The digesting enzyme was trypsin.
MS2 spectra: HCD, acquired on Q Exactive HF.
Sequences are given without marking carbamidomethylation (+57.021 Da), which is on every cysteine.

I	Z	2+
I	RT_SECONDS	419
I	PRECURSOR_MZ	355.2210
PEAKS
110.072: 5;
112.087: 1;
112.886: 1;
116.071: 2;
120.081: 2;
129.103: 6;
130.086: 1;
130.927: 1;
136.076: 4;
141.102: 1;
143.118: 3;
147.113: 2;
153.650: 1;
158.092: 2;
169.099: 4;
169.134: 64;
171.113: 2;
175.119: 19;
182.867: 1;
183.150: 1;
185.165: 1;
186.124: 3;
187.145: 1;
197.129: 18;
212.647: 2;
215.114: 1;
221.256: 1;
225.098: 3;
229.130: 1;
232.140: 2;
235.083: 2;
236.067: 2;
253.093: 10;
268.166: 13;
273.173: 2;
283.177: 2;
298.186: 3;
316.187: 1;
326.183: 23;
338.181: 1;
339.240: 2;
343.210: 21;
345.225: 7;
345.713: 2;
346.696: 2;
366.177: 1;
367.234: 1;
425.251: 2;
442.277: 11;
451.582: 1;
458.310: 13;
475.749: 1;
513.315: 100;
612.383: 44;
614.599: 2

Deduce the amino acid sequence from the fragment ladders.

For the precursor at m/z 355.2210 in charge state 2+, the neutral mass is 708.427 Da.

The y ions, taken from the C-terminus, build up from water plus a proton (19.018):
y1 175.119: +156.101 = R
y3 343.210: +168.091 = a gap that may be A + P (this step gives no order)
y4 442.277: +99.067 = V
y5 513.315: +71.038 = A
y6 612.383: +99.068 = V
From the end of the y ladder to the whole peptide (MH+): 97.05 = P

Beginning at a proton (1.007), read the b ions from the N-terminus:
b2 197.129: +196.122 = a gap that may be P + V (this step gives no order)
b3 268.166: +71.037 = A
b4 367.234: +99.068 = V
Last b -> MH+ - H2O (whole peptide): 324.19 = unidentified residues

Together the steps give PVAV[gap 168.091]R, with each open stretch written as its mass.

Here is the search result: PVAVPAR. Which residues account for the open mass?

168.091 Da is PA, whose residues add up to 168.090.
The whole peptide comes to 708.428 Da, against 708.427 measured.

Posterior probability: 0.98
Fragment matches:
112.087	immonium R-17
141.102	int PA-28
143.118	int VA-28
158.092	y1-17
169.099	int PA
169.134	a2
171.113	int VA
175.119	y1
197.129	b2
229.130	y2-17
268.166	b3
326.183	y3-17
339.240	a4
343.210	y3
367.234	b4
425.251	y4-17
442.277	y4
513.315	y5
612.383	y6